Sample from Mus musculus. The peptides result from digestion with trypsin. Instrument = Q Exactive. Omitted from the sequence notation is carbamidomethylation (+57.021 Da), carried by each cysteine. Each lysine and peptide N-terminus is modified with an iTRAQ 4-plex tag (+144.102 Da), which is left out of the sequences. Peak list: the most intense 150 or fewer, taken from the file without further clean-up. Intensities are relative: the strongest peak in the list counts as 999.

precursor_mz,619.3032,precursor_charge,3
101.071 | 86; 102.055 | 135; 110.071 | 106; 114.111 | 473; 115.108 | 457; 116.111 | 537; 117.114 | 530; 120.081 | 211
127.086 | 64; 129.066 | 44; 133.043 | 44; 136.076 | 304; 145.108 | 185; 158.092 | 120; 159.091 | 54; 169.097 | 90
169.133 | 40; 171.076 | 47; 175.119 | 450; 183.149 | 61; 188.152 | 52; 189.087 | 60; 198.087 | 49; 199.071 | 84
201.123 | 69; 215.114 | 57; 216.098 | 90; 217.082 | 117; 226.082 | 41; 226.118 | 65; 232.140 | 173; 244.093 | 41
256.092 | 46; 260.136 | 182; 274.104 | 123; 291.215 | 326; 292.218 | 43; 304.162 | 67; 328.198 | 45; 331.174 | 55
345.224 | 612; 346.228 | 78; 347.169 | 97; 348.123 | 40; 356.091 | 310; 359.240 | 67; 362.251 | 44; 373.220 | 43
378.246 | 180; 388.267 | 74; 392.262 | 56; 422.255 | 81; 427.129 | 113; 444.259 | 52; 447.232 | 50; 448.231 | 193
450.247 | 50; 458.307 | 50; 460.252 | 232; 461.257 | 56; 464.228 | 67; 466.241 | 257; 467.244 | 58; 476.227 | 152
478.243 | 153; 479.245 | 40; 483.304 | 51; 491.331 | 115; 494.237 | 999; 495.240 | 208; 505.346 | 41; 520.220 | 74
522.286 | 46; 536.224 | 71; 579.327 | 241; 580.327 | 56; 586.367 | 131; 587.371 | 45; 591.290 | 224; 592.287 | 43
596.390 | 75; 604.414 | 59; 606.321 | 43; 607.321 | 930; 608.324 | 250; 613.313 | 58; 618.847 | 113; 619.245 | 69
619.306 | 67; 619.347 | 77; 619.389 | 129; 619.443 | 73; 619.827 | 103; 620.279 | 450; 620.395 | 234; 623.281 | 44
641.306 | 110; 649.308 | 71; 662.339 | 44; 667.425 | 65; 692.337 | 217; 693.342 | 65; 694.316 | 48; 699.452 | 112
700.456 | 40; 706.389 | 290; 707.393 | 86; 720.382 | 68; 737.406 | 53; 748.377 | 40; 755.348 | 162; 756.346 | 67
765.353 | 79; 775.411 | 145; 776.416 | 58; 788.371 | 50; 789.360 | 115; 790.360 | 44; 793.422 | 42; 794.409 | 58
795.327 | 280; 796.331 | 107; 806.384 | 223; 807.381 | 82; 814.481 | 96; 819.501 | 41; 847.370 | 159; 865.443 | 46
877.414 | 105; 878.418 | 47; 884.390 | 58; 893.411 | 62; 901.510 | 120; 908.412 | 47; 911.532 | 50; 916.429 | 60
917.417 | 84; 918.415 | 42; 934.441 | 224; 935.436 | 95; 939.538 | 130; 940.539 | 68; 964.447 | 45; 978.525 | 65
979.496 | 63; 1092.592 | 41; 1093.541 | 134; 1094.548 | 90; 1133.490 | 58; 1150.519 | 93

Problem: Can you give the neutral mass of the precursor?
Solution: From (m/z − 1.00728) × 3 we get 1854.888 Da.

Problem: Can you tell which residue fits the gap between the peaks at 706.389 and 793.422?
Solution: Observed difference: 87.033. Matching residue: serine (S). Residue mass: 87.032.

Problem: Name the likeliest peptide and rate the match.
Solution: DSFIVSEGANTMDIGR [0.99]

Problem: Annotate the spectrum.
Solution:
ion	m/z
y1	175.119
y2	232.140
y3	345.224
y4	460.252
y5	591.290
y6	692.337
y7	806.384
y8	877.414
y9	934.441
y11	1150.519
b1	260.136
b2	347.169
b3	494.237
b4	607.321
b5	706.389
b6	793.422
b8	979.496
y1-NH3	158.092
y2-NH3	215.114
y3-NH3	328.198
y7-H2O	788.371
y7-NH3	789.360
y9-H2O	916.429
y9-NH3	917.417
y11-NH3	1133.490
b3-H2O	476.227
b6-H2O	775.411
a3	466.241
a4	579.327
precursor+++	619.306
int. GA-CO	101.071
int. GA	129.066
int. SE-CO	189.087
int. NT-H2O	198.087
int. SE-H2O	199.071
int. NT	216.098
int. SE	217.082
int. SEG-H2O	256.092
int. SEG	274.104
int. TMD	348.123
E immonium	102.055
F immonium	120.081
whole tag	145.108
reporter	114.111
reporter	115.108
reporter	116.111
reporter	117.114
y3 isotope	346.228
y4 isotope	461.257
a3 isotope	467.244
b3 isotope	495.240
a4 isotope	580.327
b4 isotope	608.324
y6 isotope	693.342
b5 isotope	707.393
b6-H2O isotope	776.416
y7-NH3 isotope	790.360
y7 isotope	807.381
y8 isotope	878.418
y9-NH3 isotope	918.415
y9 isotope	935.436

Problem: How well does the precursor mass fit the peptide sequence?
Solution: The m/z should be 619.3041 in theory, so the error is -1.4 ppm.

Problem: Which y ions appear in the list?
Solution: y1, y2, y3, y4, y5, y6, y7, y8, y9 and y11.

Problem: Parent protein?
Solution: 2-hydroxyacyl-CoA lyase 1 (Hacl1, Q9QXE0), residues 394 to 409.